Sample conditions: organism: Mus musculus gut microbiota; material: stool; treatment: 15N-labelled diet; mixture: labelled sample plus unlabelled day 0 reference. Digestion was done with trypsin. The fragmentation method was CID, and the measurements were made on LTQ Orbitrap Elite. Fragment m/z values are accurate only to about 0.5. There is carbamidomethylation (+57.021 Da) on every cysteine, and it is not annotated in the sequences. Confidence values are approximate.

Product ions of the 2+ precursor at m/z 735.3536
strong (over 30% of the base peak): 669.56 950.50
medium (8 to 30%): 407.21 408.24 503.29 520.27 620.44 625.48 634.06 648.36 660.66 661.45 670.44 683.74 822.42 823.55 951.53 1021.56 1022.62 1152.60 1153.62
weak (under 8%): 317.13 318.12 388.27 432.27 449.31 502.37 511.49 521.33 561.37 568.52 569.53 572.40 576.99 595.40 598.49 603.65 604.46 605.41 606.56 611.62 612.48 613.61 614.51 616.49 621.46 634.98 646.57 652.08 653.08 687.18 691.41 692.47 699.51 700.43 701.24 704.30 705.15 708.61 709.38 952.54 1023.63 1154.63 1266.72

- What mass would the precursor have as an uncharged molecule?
  Using (m/z − 1.00728) × 2, the mass is 1468.693 Da.

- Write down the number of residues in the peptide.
  Length: 13 residues.

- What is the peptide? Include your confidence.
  {"MVVQHNLQAMNAN": "high, 99%"}

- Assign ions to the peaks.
  y3 at 318.12 | y4-NH3 at 432.27 | y4 at 449.31 | y5-NH3 at 503.29 | y5 at 520.27 | b5 at 595.40 | y11^2 at 620.44 | b11^2 at 634.06 | y6 at 648.36 | b12^2 at 669.56 | b6-H2O at 691.41 | b6 at 709.38 | b7 at 822.42 | b7 iso1 at 823.55 | b8 at 950.50 | b8 iso1 at 951.53 | b9 at 1021.56 | b9 iso1 at 1022.62 | b10 at 1152.60 | b10 iso1 at 1153.62 | b11 at 1266.72

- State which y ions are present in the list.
  y3, y4, y5, y6 and y11.

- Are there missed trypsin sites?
  Zero missed sites.

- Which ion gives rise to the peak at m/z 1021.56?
  mz=1021.56; ion=b9; description=the first 9 residues (MVVQHNLQA), charge 1+

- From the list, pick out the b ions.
  b5, b6, b7, b8, b9, b10, b11 and b12.